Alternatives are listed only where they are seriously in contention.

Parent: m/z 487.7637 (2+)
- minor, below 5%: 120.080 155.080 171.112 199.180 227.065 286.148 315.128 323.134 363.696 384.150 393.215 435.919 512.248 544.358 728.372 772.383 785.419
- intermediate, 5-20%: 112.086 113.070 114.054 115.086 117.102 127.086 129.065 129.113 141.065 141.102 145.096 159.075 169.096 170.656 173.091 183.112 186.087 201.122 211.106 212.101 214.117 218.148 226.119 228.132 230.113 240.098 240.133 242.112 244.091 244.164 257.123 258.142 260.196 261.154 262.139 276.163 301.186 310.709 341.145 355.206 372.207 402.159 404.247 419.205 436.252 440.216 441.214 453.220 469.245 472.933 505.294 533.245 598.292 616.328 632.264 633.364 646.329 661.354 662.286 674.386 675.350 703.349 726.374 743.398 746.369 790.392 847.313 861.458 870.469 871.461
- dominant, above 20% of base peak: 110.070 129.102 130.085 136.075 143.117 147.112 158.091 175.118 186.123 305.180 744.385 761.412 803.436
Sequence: NVQQTVSAK
Estimated confidence: 0.99
Lower-ranked matches: none close
Calculated mass: 973.5193 Da
Bond coverage: 6 of 8
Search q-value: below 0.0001
Peaks accounted for: y1+ at 147.11 | y2+ at 218.15 | y3+ at 305.18 | y4+ at 404.25 | y5+ at 505.29 | y7+ at 761.41 | b2+ at 214.12 | y1-H2O+ at 129.10 | y1-NH3+ at 130.09 | y2-NH3+ at 201.12 | y6-NH3+ at 616.33 | y7-H2O+ at 743.40 | y7-NH3+ at 744.39 | y7-H2O++ at 372.21 | a2+ at 186.12 | internal-VSA-H2O at 240.13 | internal-VSA at 258.14

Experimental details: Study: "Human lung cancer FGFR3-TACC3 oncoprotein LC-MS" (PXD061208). Sampled organism(s): Homo sapiens. Sample conditions: strain: A549; material: cell lysate immunoprecipitate; extract: anti-FLAG immunoprecipitation. Protease used: trypsin. Data were collected with HCD fragmentation on Orbitrap Exploris 480.